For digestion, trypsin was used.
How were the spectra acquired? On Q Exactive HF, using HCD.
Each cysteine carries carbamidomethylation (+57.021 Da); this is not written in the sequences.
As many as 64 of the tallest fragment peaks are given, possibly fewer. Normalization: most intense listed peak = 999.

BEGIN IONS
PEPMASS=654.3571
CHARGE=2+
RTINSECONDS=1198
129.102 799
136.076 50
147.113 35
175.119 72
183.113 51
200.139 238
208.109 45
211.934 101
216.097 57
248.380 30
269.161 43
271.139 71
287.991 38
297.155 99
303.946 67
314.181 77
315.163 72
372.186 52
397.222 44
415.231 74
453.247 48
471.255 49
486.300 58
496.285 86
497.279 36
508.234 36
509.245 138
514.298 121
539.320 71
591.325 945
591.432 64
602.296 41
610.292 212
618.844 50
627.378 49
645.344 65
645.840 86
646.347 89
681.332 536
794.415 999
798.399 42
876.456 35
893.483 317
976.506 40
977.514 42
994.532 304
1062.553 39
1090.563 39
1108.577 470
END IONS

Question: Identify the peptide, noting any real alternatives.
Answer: AKNTVIATGGYGR
Probability correct: 99%
Could also be: none close

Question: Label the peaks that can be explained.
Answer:
136.076 immonium Y
175.119 y1
183.113 b2-NH3
200.139 b2
216.097 int NT
297.155 b3-NH3
314.181 b3
315.163 int NTV
397.222 b4-H2O
415.231 b4
486.300 a5
496.285 b5-H2O
509.245 y5
514.298 b5
610.292 y6
618.844 y12^2
627.378 b6
645.344 prec-H2O^2
645.840 prec-NH3^2
646.347 prec-NH3^2 13C
681.332 y7
794.415 y8
876.456 y9-NH3
893.483 y9
977.514 y10-NH3
994.532 y10
1090.563 y11-H2O
1108.577 y11

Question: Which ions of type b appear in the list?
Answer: b2, b3, b4, b5 and b6.